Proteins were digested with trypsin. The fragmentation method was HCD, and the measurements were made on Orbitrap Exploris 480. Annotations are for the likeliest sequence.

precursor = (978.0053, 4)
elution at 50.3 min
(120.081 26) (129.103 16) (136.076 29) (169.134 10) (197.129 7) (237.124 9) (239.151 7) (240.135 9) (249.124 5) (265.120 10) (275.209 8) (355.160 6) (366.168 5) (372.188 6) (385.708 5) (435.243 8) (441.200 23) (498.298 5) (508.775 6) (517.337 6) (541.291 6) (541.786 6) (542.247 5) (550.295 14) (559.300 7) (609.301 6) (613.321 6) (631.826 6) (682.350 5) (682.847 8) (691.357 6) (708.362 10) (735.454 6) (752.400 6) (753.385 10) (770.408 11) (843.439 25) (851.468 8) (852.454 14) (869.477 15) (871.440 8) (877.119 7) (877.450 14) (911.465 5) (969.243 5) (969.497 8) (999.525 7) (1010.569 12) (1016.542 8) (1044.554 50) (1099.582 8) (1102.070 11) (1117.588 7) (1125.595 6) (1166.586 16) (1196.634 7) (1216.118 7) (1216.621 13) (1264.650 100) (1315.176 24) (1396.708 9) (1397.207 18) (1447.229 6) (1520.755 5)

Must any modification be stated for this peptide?
No, none.

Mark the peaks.
275.21 (y2) | 517.34 (y4) | 735.45 (y6) | 1010.57 (y8) | 1125.60 (y9) | 1196.63 (y10) | 1044.55 (y18²⁺) | 1102.07 (y19²⁺) | 1166.59 (y20²⁺) | 1216.12 (y21²⁺) | 1264.65 (y22²⁺) | 843.44 (y22³⁺) | 1315.18 (y23²⁺) | 877.12 (y23³⁺) | 1396.71 (y24²⁺) | 1447.23 (y25²⁺) | 1520.76 (y26²⁺) | 372.19 (b3) | 770.41 (b7) | 385.71 (b7²⁺) | 869.48 (b8) | 435.24 (b8²⁺) | 1016.54 (b9) | 508.78 (b9²⁺) | 1117.59 (b10) | 559.30 (b10²⁺) | 691.36 (b12²⁺) | 911.47 (b16²⁺) | 129.10 (y1-H2O) | 239.15 (b2-H2O) | 240.14 (b2-NH3) | 355.16 (b3-NH3) | 752.40 (b7-H2O) | 753.39 (b7-NH3) | 851.47 (b8-H2O) | 852.45 (b8-NH3) | 999.53 (b9-NH3) | 1099.58 (b10-H2O) | 550.30 (b10-H2O²⁺) | 631.83 (b11-H2O²⁺) | 682.35 (b12-H2O²⁺) | 682.85 (b12-NH3²⁺) | 169.13 (internal PV-CO) | 197.13 (internal PV) | 237.12 (internal TY-CO) | 249.12 (internal FT) | 265.12 (internal TY) | 366.17 (internal TYT) | 441.20 (internal PVED) | 498.30 (internal PSTLV) | 120.08 (Imm-F) | 136.08 (Imm-Y) | 877.45 (y23³⁺ iso1) | 1216.62 (y21²⁺ iso1) | 1397.21 (y24²⁺ iso1)

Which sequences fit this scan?
QKDPSTLVFTYTPVEDPAVYKDAFADFQAFLEKK [99%]

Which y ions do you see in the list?
y2, y4, y6, y8, y9, y10, y18, y19, y20, y21, y22, y23, y24, y25 and y26.